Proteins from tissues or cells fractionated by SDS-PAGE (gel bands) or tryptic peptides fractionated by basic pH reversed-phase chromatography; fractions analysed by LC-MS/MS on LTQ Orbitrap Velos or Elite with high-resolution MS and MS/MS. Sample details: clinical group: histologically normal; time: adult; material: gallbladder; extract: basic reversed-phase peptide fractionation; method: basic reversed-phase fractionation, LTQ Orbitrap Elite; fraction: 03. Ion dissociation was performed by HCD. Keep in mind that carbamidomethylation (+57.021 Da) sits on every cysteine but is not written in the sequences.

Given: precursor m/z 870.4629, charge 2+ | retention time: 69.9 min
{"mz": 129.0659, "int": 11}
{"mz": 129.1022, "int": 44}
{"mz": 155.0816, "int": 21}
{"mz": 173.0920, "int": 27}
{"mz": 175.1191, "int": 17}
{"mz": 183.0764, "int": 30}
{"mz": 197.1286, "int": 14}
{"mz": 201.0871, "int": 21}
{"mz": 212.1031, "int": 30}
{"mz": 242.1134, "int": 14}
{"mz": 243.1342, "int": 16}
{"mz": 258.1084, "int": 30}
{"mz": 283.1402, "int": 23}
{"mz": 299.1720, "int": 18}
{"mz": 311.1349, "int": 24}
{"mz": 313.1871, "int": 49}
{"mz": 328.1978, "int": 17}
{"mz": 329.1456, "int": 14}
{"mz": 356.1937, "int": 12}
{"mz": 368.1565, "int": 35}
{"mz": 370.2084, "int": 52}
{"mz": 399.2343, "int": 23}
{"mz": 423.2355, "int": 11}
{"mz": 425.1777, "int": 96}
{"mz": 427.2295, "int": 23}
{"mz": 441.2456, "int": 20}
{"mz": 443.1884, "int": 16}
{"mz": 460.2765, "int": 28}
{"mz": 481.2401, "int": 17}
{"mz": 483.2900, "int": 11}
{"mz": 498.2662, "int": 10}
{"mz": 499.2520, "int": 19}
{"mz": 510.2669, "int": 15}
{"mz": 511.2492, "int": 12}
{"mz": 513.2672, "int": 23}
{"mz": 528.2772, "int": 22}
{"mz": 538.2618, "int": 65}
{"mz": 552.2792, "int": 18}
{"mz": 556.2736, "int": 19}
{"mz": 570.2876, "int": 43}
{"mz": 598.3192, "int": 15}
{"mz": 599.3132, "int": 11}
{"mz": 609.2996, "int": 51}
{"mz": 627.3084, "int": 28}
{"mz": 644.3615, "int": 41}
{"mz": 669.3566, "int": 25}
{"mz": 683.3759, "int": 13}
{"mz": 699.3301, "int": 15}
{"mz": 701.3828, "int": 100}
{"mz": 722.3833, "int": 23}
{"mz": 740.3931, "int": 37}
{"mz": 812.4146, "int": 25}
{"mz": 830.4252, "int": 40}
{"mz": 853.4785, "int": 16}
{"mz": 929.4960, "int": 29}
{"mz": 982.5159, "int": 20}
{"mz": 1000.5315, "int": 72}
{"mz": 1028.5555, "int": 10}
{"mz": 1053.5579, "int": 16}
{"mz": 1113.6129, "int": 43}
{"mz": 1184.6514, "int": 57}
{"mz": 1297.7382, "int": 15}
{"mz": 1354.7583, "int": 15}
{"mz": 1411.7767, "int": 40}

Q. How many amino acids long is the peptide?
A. Peptide length = 19 residues.

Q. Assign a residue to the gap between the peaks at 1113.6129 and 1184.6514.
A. Observed 71.0385, residue mass 71.0371, matched to alanine (A).

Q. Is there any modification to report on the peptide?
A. No modification to report.

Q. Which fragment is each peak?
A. int AG (129.0659), int GP (155.0816), a2 (173.0920), b2-H2O (183.0764), b2 (201.0871), int GPS (242.1134), y2-H2O (243.1342), b3 (258.1084), int AGGL (299.1720), b4-H2O (311.1349), int PSK (313.1871), b4 (329.1456), b5-H2O (368.1565), int GPSK (370.2084), b6-H2O (425.1777), b6 (443.1884), y4 (460.2765), int PSKAE (513.2672), a7 (528.2772), b7-H2O (538.2618), b7 (556.2736), a8 (599.3132), b8-H2O (609.2996), b8 (627.3084), y6 (644.3615), y7-H2O (683.3759), y7 (701.3828), b9-H2O (722.3833), b9 (740.3931), y8-H2O (812.4146), y8 (830.4252), y9 (929.4960), y10-H2O (982.5159), y10 (1000.5315), y11 (1113.6129), y12 (1184.6514), y13 (1297.7382), y14 (1354.7583), y15 (1411.7767)

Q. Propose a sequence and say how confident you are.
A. EAGAGGLAIAVEGPSKAEI
Match confidence: 99%

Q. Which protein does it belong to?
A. Filamin-A (FLNA, P21333), residues 2265 to 2283.

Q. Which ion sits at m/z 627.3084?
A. At m/z 627.3084 the ion is b8, which denotes the first 8 residues (EAGAGGLA), charge 1+.

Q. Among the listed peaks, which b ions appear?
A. b2, b3, b4, b6, b7, b8 and b9.